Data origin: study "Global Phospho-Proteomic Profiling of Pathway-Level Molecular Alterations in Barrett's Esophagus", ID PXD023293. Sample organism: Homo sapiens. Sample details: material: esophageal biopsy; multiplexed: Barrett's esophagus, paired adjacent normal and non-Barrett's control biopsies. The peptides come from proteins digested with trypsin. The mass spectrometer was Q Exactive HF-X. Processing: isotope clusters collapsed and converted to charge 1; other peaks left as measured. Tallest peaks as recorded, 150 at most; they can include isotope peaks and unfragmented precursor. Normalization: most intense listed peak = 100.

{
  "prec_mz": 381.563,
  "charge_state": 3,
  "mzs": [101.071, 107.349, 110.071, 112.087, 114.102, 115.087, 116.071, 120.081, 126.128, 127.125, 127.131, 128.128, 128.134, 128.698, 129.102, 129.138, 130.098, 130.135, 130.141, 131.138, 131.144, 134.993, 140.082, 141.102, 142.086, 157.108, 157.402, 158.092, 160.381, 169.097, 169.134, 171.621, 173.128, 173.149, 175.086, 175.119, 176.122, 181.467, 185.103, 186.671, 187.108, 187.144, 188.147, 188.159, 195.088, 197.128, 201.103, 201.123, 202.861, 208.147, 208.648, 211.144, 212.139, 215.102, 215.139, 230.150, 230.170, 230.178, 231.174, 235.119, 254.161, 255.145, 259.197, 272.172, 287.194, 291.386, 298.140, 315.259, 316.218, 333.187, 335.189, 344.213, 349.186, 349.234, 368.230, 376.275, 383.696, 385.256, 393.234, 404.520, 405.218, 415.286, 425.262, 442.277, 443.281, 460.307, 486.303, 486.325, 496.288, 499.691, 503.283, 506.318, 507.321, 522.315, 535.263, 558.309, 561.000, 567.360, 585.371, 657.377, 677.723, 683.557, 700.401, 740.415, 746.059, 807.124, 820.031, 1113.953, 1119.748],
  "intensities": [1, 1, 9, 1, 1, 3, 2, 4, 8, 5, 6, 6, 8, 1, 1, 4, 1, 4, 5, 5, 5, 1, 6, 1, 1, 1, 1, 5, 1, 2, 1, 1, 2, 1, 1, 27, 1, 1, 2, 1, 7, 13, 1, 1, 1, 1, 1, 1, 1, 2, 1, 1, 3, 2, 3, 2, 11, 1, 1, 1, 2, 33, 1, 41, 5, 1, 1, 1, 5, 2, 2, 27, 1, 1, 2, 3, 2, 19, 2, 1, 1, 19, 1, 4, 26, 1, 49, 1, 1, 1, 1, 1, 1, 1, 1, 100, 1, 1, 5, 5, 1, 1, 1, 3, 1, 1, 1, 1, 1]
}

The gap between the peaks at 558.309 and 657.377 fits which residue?
Spacing 99.068 -> valine (V), residue mass 99.068.

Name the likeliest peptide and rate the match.
[TMT6plex]-GGVDVTLPR - 99%

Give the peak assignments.
558.31	b4
486.30	y4
272.17	y2
255.15	y2-NH3
344.21	b2
175.12	y1
443.28	b3
415.29	a3
385.26	y3
187.14	TL-CO internal
230.17	intact tag
128.13	tag reporter
126.13	tag reporter
187.11	VD-CO internal
128.13	tag reporter
127.13	tag reporter
127.13	tag reporter
316.22	a2
585.37	y5
158.09	y1-NH3
130.14	tag reporter
131.14	tag reporter
131.14	tag reporter
287.19	b1
657.38	b5
130.14	tag reporter
129.14	tag reporter
740.42	b6-H2O
215.14	TL internal
254.16	y2-H2O
215.10	VD internal
173.13	VT-CO internal
368.23	y3-NH3
201.12	VT internal
567.36	y5-H2O
176.12	y1 M+1
700.40	y6
112.09	Imm-R-NH3
188.15	TL-CO internal M+1
157.11	y1-H2O
259.20	a1
231.17	intact tag M+1
197.13	TL-H2O internal
211.14	LP internal

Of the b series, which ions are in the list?
b1, b2, b3, b4 and b5.